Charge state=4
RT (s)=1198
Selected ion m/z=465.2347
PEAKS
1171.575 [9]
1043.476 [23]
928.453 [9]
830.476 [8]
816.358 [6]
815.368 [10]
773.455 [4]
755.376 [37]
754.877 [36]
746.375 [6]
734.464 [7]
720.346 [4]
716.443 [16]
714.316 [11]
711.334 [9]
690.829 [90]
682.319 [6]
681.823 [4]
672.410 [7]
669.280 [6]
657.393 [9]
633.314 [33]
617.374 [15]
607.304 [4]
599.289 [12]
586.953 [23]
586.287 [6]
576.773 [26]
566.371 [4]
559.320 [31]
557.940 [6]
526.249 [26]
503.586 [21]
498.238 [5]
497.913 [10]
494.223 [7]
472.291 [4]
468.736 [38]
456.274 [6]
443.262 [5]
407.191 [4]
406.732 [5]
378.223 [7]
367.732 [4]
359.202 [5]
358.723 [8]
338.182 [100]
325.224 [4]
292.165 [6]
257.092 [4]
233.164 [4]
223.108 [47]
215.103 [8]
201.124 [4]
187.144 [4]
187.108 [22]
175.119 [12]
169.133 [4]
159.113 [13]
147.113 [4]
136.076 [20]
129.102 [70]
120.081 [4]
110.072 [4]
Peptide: VSYKDLTDAQQRDYR
Posterior probability: 99%
Modifications: none | Calculated mass: 1856.9017 Da | Error: +4.3 ppm | Protein: Uncharacterized protein (Amuc_1426, B2UKX5) | Location: 54-68
Fragment assignments:
m/z 136.076: immonium Y
m/z 159.113: a2
m/z 175.119: y1
m/z 187.108: b2
m/z 292.165: int. YK
m/z 338.182: y2
m/z 407.191: int. YKD
m/z 468.736: y7²⁺
m/z 494.223: int. SYKD
m/z 503.586: y12³⁺
m/z 526.249: y8²⁺
m/z 557.940: y13³⁺
m/z 576.773: y9²⁺
m/z 586.953: y14³⁺
m/z 633.314: y10²⁺
m/z 681.823: y11-H2O²⁺
m/z 682.319: y11-NH3²⁺
m/z 690.829: y11²⁺
m/z 720.346: y5-NH3
m/z 754.877: y12²⁺
m/z 755.376: y12²⁺ isotope
Another precursor seems to contribute: VGTISLSPR (2+, m/z 465.27): y3 359.202, y4 472.291, y5 559.320, y7 773.455, y8 830.476

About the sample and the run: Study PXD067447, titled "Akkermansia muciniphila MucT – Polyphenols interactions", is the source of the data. The sample material stems from Akkermansia muciniphila ATCC BAA-835. Conditions of this sample: strain: MucT (ATCC BAA-835); material: cells; medium: basal medium; treatment: vehicle control; time: 12 h. The digest was prepared with trypsin. Fragmentation by HCD; spectra measured on Orbitrap Exploris 480.